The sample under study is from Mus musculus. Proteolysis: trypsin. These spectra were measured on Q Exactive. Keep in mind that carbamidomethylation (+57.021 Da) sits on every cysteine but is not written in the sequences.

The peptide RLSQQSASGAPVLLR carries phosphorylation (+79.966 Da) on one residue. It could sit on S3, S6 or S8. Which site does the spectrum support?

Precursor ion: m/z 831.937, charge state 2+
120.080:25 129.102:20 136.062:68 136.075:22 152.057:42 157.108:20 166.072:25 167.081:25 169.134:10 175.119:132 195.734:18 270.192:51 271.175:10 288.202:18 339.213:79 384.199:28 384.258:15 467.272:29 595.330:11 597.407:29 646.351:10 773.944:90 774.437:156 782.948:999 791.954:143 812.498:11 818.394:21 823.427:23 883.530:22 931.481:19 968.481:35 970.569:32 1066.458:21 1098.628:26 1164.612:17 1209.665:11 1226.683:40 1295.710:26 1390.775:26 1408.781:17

Ion evidence (y10 at 970.569, y11 at 1098.628 and y12 at 1226.683) fits S3, not S6. ion(s): y10 at 970.569, y11 at 1098.628 and y12 at 1226.683 | fits: S3 | does not fit: S8. Answer: S3 (RLS[+79.9663]QQSASGAPVLLR).

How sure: near certain, 99%
Marked peaks: 157.108 is y1-H2O; 175.119 is y1; 270.192 is b2; 271.175 is y2-NH3; 288.202 is y2; 339.213 is b3-H3PO4; 384.258 is y3-NH3; 467.272 is b4-H3PO4; 595.330 is b5-H3PO4; 597.407 is y5; 782.948 is parent-H3PO4++; 812.498 is y8; 823.427 is parent-NH3++; 883.530 is y9; 968.481 is b10-H3PO4; 970.569 is y10; 1066.458 is b10; 1098.628 is y11; 1164.612 is b12-H3PO4; 1209.665 is y12-NH3; 1226.683 is y12; 1295.710 is y13-H3PO4; 1390.775 is b14-H3PO4; 1408.781 is y14-H3PO4